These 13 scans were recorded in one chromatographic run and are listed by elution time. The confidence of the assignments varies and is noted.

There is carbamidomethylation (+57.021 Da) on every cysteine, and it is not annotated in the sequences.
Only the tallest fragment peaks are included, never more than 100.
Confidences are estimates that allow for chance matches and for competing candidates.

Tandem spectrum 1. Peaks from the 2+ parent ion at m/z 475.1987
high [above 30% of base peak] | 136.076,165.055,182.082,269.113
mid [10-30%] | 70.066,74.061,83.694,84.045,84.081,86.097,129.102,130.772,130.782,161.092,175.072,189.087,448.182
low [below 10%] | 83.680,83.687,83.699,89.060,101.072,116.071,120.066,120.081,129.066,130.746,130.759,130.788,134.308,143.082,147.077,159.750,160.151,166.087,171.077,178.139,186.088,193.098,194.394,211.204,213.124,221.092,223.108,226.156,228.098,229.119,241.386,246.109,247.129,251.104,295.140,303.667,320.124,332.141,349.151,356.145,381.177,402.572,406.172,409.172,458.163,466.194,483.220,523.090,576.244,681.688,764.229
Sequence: TSGYGQSSY
P(correct): 99%
Lower-ranked matches: none
Modified residues: none
Source protein: RNA-binding protein FUS (FUS, P35637)
Location: 47-55
Taxon: Homo sapiens
Fragment assignments: 74.061 is a1 | 84.045 is Imm-Q-NH3 | 101.072 is Imm-Q | 136.076 is Imm-Y | 147.077 is int(SS-CO) | 161.092 is a2 | 171.077 is b2-H2O | 175.072 is int(SS) | 182.082 is y1 | 186.088 is int(GQ) | 189.087 is b2 | 193.098 is int(GY-CO) | 221.092 is int(GY) | 228.098 is b3-H2O | 246.109 is b3 | 251.104 is y2-H2O | 269.113 is y2 | 349.151 is int(YGQ) | 356.145 is y3 | 381.177 is a4 | 406.172 is int(GYGQ) | 409.172 is b4 | 448.182 is b5-H2O | 466.194 is b5 | 576.244 is b6-H2O

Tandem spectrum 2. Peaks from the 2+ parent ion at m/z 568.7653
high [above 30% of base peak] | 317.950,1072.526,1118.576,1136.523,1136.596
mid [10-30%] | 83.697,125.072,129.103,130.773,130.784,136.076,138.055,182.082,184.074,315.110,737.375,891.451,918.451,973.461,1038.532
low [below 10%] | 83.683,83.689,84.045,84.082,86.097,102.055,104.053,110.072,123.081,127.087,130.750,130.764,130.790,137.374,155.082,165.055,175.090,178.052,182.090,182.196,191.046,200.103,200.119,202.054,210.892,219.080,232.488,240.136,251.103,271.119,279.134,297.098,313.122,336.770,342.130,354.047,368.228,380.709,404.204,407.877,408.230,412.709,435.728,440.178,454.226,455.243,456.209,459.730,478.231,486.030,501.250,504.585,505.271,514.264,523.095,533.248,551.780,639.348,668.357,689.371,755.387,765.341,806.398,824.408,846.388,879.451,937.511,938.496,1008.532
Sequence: AM[Oxidation]YSRKAMY
P(correct): 99%
Lower-ranked matches: none
Modified residues: oxidation on M2
Source protein: Large ribosomal subunit protein eL6 (RPL6, Q02878)
Location: 61-69
Taxon: Homo sapiens
Fragment assignments: 84.082 is Imm-K-NH3 | 104.053 is Imm-M | 136.076 is Imm-Y | 155.082 is b2-CH4SO | 182.082 is y1 | 219.080 is b2 | 313.122 is y2 | 412.709 is b7++ | 459.730 is y7++ | 478.231 is b8++ | 501.250 is y8-CH4SO++ | 533.248 is y8++ | 668.357 is y5 | 689.371 is b6-CH4SO | 737.375 is y6-H2O | 755.387 is y6 | 806.398 is b7-H2O | 824.408 is b7 | 891.451 is b8-CH4SO | 918.451 is y7 | 1136.523 is p

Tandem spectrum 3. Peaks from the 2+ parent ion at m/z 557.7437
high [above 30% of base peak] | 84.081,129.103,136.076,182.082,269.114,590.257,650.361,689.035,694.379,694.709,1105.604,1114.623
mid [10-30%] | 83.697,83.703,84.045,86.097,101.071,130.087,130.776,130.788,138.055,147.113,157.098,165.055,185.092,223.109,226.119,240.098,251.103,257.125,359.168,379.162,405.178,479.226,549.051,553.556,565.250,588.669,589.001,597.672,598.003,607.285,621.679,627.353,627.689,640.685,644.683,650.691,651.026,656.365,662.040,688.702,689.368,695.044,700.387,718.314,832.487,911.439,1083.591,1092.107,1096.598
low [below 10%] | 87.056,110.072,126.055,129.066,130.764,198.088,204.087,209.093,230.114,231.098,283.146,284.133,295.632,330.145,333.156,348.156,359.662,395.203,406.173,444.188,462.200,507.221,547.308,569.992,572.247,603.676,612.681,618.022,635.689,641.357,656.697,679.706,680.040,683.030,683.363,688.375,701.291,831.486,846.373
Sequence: PSYGGQQQSY
P(correct): 99%
Lower-ranked matches: none
Modified residues: none
Source protein: RNA-binding protein FUS (FUS, P35637)
Location: 134-143
Taxon: Homo sapiens
Fragment assignments: 84.045 is Imm-Q-NH3 | 101.071 is Imm-Q | 136.076 is Imm-Y | 157.098 is a2 | 182.082 is y1 | 185.092 is b2 | 251.103 is y2-H2O | 269.114 is y2 | 330.145 is b3-H2O | 348.156 is b3 | 379.162 is y3-H2O | 405.178 is b4 | 406.173 is int(YGGQ) | 444.188 is b5-H2O | 462.200 is b5 | 507.221 is y4-H2O | 572.247 is b6-H2O | 590.257 is b6 | 701.291 is b7-NH3 | 718.314 is b7 | 846.373 is b8

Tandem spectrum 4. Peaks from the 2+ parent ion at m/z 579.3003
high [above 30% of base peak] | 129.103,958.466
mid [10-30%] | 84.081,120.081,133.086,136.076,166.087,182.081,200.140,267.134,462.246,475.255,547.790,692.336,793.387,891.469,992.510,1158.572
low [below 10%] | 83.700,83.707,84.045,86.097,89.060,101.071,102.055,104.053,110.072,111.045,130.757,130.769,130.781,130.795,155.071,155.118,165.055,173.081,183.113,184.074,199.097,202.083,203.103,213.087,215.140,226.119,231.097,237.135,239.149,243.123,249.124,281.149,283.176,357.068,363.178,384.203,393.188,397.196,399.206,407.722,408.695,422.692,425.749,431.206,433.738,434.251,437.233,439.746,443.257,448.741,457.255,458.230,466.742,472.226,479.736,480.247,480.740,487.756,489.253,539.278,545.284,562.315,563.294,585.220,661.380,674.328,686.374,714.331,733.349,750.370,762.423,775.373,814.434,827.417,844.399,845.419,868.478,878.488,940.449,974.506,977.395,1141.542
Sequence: AKPQHVTETF
P(correct): 99%
Lower-ranked matches: none
Modified residues: none
Source protein: TNF receptor-associated factor 4 (TRAF4, Q9BUZ4)
Location: 399-408
Taxon: Homo sapiens
Fragment assignments: 84.045 is Imm-E-H2O | 84.081 is Imm-K-NH3 | 101.071 is Imm-Q | 102.055 is Imm-E | 110.072 is Imm-H | 120.081 is Imm-F | 166.087 is y1 | 183.113 is b2-NH3 | 200.140 is b2 | 249.124 is y2-H2O | 267.134 is y2 | 363.178 is int(PQH) | 422.692 is y7-NH3++ | 431.206 is y7++ | 437.233 is b8-H2O++ | 462.246 is int(PQHV) | 479.736 is y8++ | 487.756 is b9-H2O++ | 545.284 is b5-NH3 | 562.315 is b5 | 563.294 is int(PQHVT) | 661.380 is b6 | 692.336 is int(PQHVTE) | 733.349 is y6 | 762.423 is b7 | 891.469 is b8 | 940.449 is y8-H2O | 958.466 is y8 | 974.506 is b9-H2O | 992.510 is b9

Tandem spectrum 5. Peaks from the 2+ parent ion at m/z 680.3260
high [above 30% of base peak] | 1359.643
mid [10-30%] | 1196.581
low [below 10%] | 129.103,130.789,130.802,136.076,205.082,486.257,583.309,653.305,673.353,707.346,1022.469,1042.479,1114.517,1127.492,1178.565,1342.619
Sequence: SKYGRDWERY
P(correct): 90%
Lower-ranked matches: none
Modified residues: none
Source protein: 7-dehydrocholesterol reductase (DHCR7, Q9UBM7)
Location: 453-462
Taxon: Homo sapiens
Fragment assignments: 136.076 is Imm-Y | 653.305 is y4 | 707.346 is b6 | 1022.469 is b8 | 1127.492 is y8-NH3 | 1178.565 is b9 | 1359.643 is p

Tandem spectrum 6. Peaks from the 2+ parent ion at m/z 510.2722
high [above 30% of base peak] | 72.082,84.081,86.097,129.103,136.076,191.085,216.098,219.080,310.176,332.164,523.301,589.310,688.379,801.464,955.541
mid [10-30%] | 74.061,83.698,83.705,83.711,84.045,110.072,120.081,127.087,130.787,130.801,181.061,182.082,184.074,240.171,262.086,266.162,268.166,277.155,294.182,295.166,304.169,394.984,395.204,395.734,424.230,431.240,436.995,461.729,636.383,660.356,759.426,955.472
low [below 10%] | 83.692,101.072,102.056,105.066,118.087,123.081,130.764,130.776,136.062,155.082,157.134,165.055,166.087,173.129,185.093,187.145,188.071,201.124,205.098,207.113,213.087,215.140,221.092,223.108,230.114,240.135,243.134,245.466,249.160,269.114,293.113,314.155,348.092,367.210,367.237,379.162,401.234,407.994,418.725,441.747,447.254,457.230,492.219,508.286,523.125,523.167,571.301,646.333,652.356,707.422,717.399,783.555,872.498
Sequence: M[Oxidation]AIVGTHKF
P(correct): 99%
Lower-ranked matches: none
Modified residues: oxidation on M1
Source protein: Monocarboxylate transporter 4 (SLC16A3, O15427)
Location: 344-352
Taxon: Homo sapiens
Fragment assignments: 72.082 is Imm-V | 74.061 is Imm-T | 84.081 is Imm-K-NH3 | 86.097 is Imm-L/I | 110.072 is Imm-H | 120.081 is Imm-F | 155.082 is b2-CH4SO | 166.087 is y1 | 191.085 is a2 | 219.080 is b2 | 268.166 is b3-CH4SO | 277.155 is y2-NH3 | 294.182 is y2 | 304.169 is a3 | 314.155 is b3-H2O | 332.164 is b3 | 367.210 is int(THK) | 367.237 is b4-CH4SO | 395.204 is int(VGTH) | 401.234 is y7++ | 418.725 is b8-H2O++ | 424.230 is int(GTHK) | 688.379 is y6 | 801.464 is y7 | 872.498 is y8

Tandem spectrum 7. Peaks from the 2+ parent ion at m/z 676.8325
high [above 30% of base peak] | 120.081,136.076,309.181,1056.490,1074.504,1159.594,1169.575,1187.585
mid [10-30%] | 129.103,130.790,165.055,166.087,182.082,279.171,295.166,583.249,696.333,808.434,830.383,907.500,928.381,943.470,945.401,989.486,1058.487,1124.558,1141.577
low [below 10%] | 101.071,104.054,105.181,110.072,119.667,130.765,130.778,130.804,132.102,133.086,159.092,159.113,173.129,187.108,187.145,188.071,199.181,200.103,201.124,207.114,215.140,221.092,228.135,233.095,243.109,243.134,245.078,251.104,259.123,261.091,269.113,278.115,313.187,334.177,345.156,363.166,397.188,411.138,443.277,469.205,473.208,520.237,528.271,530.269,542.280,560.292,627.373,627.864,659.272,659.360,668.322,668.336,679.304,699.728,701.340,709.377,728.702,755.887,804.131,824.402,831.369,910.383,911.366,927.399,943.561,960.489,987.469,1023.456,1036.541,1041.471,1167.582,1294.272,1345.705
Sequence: KKWHEDYSLF
P(correct): 99%
Lower-ranked matches: none
Modified residues: none
Source protein: Ubiquitin carboxyl-terminal hydrolase 28 (USP28, Q96RU2)
Location: 886-895
Taxon: Homo sapiens
Fragment assignments: 110.072 is Imm-H | 120.081 is Imm-F | 136.076 is Imm-Y | 159.092 is Imm-W | 166.087 is y1 | 279.171 is y2 | 443.277 is b3 | 668.322 is p-NH3++ | 709.377 is b5 | 824.402 is b6 | 987.469 is b7 | 1056.490 is b8-H2O | 1074.504 is b8 | 1159.594 is a9 | 1169.575 is b9-H2O | 1187.585 is b9

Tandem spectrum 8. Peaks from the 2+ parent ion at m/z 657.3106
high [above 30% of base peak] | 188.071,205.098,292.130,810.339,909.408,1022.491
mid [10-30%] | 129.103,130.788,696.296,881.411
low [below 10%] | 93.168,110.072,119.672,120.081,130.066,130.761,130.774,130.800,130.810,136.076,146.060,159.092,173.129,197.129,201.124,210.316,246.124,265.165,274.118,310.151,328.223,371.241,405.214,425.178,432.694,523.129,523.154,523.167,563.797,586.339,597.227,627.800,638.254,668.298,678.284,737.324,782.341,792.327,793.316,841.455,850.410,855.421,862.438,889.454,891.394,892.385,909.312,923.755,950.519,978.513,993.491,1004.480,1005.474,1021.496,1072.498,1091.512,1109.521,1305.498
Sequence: TAHDGDVNVISW
P(correct): 99%
Lower-ranked matches: none
Modified residues: none
Source protein: Glutamate-rich WD repeat-containing protein 1 (GRWD1, Q9BQ67)
Location: 305-316
Taxon: Homo sapiens
Fragment assignments: 110.072 is Imm-H | 159.092 is Imm-W | 173.129 is int(IS-CO) | 201.124 is int(IS) | 205.098 is y1 | 274.118 is y2-H2O | 292.130 is y2 | 310.151 is b3 | 405.214 is y3 | 425.178 is b4 | 597.227 is b6 | 668.298 is a7 | 678.284 is b7-H2O | 696.296 is b7 | 782.341 is a8 | 792.327 is b8-H2O | 793.316 is b8-NH3 | 810.339 is b8 | 881.411 is a9 | 891.394 is b9-H2O | 892.385 is b9-NH3 | 909.408 is b9 | 1005.474 is b10-NH3 | 1022.491 is b10 | 1091.512 is b11-H2O | 1109.521 is b11

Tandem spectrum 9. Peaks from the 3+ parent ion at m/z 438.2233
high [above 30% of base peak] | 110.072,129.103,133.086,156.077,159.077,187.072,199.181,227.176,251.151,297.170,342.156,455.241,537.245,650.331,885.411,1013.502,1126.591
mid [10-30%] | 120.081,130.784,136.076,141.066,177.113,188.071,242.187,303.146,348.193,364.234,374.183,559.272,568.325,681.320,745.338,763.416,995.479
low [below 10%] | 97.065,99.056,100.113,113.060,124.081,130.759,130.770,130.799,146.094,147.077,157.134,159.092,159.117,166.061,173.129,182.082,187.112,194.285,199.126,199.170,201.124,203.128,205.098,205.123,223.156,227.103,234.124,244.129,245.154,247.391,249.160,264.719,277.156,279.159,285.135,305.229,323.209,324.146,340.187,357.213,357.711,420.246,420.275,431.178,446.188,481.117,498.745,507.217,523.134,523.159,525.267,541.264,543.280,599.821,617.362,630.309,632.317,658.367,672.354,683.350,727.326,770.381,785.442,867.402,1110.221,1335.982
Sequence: DALKDSDLLHW
P(correct): 99%
Lower-ranked matches: none
Modified residues: none
Source protein: Anaphase-promoting complex subunit 5 (ANAPC5, Q9UJX4)
Location: 400-410
Taxon: Homo sapiens
Fragment assignments: 110.072 is Imm-H | 159.077 is a2 | 159.092 is Imm-W | 187.072 is b2 | 205.098 is y1 | 324.146 is y2-H2O | 342.156 is y2 | 357.213 is int(LKD) | 364.234 is int(LLH) | 431.178 is int(DSDL) | 446.188 is int(KDSD) | 455.241 is y3 | 498.745 is y8-NH3++ | 525.267 is b5-H2O | 543.280 is b5 | 568.325 is y4 | 630.309 is b6 | 683.350 is y5 | 727.326 is b7-H2O | 745.338 is b7 | 770.381 is y6 | 867.402 is y7-H2O | 885.411 is y7 | 1013.502 is y8 | 1126.591 is y9

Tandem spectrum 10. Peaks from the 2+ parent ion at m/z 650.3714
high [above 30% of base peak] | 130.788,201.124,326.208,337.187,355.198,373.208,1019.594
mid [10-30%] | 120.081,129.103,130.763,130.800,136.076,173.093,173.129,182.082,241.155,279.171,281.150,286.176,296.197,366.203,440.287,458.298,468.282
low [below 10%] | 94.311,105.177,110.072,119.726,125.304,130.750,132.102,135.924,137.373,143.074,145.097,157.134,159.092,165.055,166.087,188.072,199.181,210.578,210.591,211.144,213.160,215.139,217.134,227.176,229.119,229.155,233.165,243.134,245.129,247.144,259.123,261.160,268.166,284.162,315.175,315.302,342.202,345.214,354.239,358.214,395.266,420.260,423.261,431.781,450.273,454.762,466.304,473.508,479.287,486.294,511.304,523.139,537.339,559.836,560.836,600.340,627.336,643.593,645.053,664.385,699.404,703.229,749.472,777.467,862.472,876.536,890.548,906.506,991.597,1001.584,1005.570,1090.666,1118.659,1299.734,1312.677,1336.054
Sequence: KKYPFILEVY
P(correct): 99%
Lower-ranked matches: none
Modified residues: none
Source protein: Protein CEBPZOS (CEBPZOS, A8MTT3)
Location: 46-55
Taxon: Homo sapiens
Fragment assignments: 120.081 is Imm-F | 136.076 is Imm-Y | 182.082 is y1 | 281.150 is y2 | 420.260 is b3 | 559.836 is b9++ | 664.385 is b5 | 749.472 is a6 | 777.467 is b6 | 862.472 is y7-H2O | 890.548 is b7 | 991.597 is a8 | 1001.584 is b8-H2O | 1019.594 is b8 | 1090.666 is a9 | 1118.659 is b9 | 1299.734 is p

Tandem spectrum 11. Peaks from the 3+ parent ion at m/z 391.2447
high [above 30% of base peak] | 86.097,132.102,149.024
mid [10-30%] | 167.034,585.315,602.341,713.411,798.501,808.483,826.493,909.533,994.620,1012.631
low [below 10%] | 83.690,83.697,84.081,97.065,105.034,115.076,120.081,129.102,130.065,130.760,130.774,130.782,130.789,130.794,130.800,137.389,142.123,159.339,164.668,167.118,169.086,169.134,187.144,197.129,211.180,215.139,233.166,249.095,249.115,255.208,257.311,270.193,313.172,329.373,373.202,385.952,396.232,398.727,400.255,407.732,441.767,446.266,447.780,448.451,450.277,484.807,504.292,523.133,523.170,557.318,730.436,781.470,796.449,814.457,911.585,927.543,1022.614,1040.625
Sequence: RLWEKLTLL
P(correct): 99%
Lower-ranked matches: none
Modified residues: none
Source protein: Mitochondrial translation release factor in rescue (MTRFR, Q9H3J6)
Location: 24-32
Taxon: Homo sapiens
Fragment assignments: 84.081 is Imm-K-NH3 | 86.097 is Imm-L/I | 132.102 is y1 | 187.144 is int(LT-CO) | 197.129 is int(LT-H2O) | 215.139 is int(LT) | 270.193 is b2 | 557.318 is a4 | 585.315 is b4 | 713.411 is b5 | 798.501 is a6 | 808.483 is b6-H2O | 826.493 is b6 | 909.533 is b7-H2O | 927.543 is b7 | 1012.631 is a8 | 1022.614 is b8-H2O | 1040.625 is b8

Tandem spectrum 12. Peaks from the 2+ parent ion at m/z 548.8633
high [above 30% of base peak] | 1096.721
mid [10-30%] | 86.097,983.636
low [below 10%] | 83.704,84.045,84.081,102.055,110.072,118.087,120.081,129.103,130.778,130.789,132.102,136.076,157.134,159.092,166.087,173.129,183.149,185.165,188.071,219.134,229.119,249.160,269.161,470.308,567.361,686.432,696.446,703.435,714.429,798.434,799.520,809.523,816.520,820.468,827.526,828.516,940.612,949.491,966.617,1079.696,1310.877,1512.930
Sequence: no peptide assigned

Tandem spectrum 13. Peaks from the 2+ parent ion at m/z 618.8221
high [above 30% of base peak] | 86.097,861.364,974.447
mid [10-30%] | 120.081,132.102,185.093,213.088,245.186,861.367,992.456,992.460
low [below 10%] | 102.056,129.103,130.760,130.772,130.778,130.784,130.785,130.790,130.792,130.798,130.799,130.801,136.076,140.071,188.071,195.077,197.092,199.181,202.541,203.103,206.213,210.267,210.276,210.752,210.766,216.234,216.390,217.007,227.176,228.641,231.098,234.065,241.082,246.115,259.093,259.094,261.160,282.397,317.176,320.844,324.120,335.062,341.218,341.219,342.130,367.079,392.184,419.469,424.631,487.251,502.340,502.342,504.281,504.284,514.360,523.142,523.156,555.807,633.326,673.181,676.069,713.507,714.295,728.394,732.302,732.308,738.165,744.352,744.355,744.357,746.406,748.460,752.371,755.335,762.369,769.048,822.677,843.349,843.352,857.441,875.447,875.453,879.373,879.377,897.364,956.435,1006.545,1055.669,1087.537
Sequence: ETEEDKFLLL
P(correct): 99%
Lower-ranked matches: none
Modified residues: none
Source protein: Probable ATP-dependent RNA helicase DDX56 (DDX56, Q9NY93)
Location: 239-248
Taxon: Homo sapiens
Fragment assignments: 86.097 is Imm-L/I | 102.056 is a1 | 120.081 is Imm-F | 132.102 is y1 | 203.103 is a2 | 213.088 is b2-H2O | 227.176 is y2-H2O | 231.098 is b2 | 241.082 is int(EE-H2O) | 245.186 is y2 | 259.093 is int(EE) | 261.160 is int(FL) | 342.130 is b3-H2O | 502.340 is int(KFLL) | 504.281 is int(DKFL) | 714.295 is b6-H2O | 732.302 is b6 | 748.460 is y6 | 861.364 is b7-H2O | 879.373 is b7 | 974.447 is b8-H2O | 992.456 is b8 | 1006.545 is y8 | 1087.537 is b9-H2O

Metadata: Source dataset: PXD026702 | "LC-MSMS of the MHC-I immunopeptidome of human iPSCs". organism=Homo sapiens. Data were acquired on peptides that had not been treated with a protease. Acquisition was done on Q Exactive HF.